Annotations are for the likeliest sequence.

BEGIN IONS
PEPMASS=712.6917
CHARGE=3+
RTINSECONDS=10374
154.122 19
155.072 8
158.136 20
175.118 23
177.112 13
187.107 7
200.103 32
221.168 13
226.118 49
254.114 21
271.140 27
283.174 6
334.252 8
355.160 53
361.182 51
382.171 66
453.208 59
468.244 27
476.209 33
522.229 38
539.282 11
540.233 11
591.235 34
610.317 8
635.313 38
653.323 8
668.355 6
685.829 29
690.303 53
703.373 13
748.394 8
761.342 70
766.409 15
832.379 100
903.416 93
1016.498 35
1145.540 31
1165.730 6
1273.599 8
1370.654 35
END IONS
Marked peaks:
| m/z | ion |
|---|---|
| 175.118 | y(1) |
| 361.182 | y(3) |
| 476.209 | y(4) |
| 591.235 | y(5) |
| 690.303 | y(6) |
| 761.342 | y(7) |
| 832.379 | y(8) |
| 903.416 | y(9) |
| 1016.498 | y(10) |
| 1145.540 | y(11) |
| 1273.599 | y(12) |
| 1370.654 | y(13) |
| 685.829 | y(13)²⁺ |
| 254.114 | b(3) |
| 382.171 | b(4) |
| 453.208 | b(5) |
| 653.323 | b(7) |
| 766.409 | b(8) |
| 522.229 | b(6)-H2O |
| 635.313 | b(7)-H2O |
| 748.394 | b(8)-H2O |
| 226.118 | a(3) |
| 200.103 | internal-AQ |
| 271.140 | internal-AAQ |
| 355.160 | internal-PQE |
| 468.244 | internal-LPQE |
| 539.282 | internal-PQELA |
| 610.317 | internal-PQELAA |
Match: [Gln->pyro-Glu]-QAAQASLLPQELAAAVDDGER
Assignment confidence: almost certain, 99%
PTMs: cyclisation to pyroglutamate on the N-terminus; Calculated monoisotopic mass: 2135.0495 Da; Precursor error: +1.8 ppm; Explained intensity: 89%; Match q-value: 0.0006; Organism: Chlamydomonas reinhardtii; Order taken from the database: Q1-A3, S6-L7, G19-E20

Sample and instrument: Sample species: Chlamydomonas reinhardtii. The digestion used trypsin. Acquired on Q Exactive HF.